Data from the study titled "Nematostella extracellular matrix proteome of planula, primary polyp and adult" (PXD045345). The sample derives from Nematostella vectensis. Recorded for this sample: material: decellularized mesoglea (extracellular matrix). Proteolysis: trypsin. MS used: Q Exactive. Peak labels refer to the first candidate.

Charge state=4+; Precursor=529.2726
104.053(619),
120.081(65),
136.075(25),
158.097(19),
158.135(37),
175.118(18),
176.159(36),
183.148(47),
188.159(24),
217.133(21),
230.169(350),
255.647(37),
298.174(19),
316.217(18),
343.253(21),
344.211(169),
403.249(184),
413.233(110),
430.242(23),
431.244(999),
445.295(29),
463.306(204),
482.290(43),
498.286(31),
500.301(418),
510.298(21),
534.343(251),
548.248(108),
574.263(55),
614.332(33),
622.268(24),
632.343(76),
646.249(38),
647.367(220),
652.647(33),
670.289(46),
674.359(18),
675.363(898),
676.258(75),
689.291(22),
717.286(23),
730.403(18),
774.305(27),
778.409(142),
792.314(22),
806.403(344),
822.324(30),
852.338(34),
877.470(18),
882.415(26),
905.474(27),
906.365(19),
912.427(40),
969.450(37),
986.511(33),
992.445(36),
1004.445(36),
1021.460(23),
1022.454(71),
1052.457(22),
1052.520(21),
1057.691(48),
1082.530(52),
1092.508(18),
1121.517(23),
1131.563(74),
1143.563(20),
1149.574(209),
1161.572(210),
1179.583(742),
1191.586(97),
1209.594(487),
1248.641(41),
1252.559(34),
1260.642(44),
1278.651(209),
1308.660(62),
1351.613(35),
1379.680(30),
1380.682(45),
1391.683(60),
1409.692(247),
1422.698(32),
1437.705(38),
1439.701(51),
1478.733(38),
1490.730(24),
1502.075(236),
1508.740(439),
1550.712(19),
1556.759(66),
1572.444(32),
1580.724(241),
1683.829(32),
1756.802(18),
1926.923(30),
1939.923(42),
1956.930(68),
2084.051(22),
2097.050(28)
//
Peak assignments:
104.053: immonium M
120.081: immonium F
230.169: whole tag
298.174: int PIS
316.217: a1+
344.211: b1+
403.249: a2+
413.233: b2-H2O+
431.244: b2+
445.295: y2-H2O+
463.306: y2+
500.301: a3+
534.343: y3+
647.367: a4+
670.289: y4-NH3+
675.363: b4+
778.409: a5+
806.403: b5+
905.474: b6+
912.427: y7+
1191.586: y10-H2O+
1209.594: y10+
1308.660: y11+
1439.701: y12+
1580.724: b13+
1683.829: y14+
Likeliest peptide: (+229.16)-NSPFMVPISPAGDASK(+229.16) plus a calcium ion in place of two protons (+37.947 Da), site not determined
Probability: 90%
Lower-ranked matches: none close
Taxon: Nematostella vectensis